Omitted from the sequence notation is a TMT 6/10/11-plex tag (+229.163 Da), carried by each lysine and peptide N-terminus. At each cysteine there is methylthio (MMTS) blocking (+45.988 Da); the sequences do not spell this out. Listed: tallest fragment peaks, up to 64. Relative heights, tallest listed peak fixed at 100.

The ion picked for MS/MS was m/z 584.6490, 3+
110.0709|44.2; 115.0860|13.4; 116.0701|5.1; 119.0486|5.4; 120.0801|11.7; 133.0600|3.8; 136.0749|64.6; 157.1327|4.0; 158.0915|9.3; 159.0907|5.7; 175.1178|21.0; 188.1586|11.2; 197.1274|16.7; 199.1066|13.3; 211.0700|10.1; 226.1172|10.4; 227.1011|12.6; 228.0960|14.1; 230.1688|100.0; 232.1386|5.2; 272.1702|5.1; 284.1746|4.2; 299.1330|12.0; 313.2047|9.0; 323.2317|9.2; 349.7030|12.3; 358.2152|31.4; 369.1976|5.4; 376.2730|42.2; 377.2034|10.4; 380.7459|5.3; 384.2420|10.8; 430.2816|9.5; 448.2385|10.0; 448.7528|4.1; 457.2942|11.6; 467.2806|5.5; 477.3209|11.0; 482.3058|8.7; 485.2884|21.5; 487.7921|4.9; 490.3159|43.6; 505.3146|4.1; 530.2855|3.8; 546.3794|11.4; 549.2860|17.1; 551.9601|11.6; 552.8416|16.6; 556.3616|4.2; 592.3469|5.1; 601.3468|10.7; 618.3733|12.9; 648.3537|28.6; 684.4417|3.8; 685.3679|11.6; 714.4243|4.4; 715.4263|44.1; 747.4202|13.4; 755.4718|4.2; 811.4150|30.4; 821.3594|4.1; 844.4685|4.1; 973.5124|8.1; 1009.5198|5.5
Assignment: M(+15.99)ATVYPEPQNK (prob. 0.99)
Modifications: oxidation on M1; Chemical formula: C72[13C]8H128N16[15N]2O23S; Calculated monoisotopic mass: 1750.9330 Da; Precursor error: -4.4 ppm; Bond coverage: 10 of 10; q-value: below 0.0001
Fragment assignments:
imm. Y: 136.07
cleaved tag: 230.17
y4-NH3(2+): 349.70
y4(2+): 358.22
y1: 376.27
b1: 377.20
b2-CH4SO: 384.24
b2: 448.24
b3-CH4SO: 485.29
y2: 490.32
b3: 549.29
y3-NH3: 601.35
y3: 618.37
b4: 648.35
y4: 715.43
b5-CH4SO: 747.42
b5: 811.42
y5: 844.47
b7-CH4SO: 973.51

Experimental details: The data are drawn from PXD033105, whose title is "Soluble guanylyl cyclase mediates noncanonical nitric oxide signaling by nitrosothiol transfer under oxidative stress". Species listed for the study: Mus musculus and Rattus norvegicus. Protein digestion was performed with trypsin. Instrument | Q Exactive HF.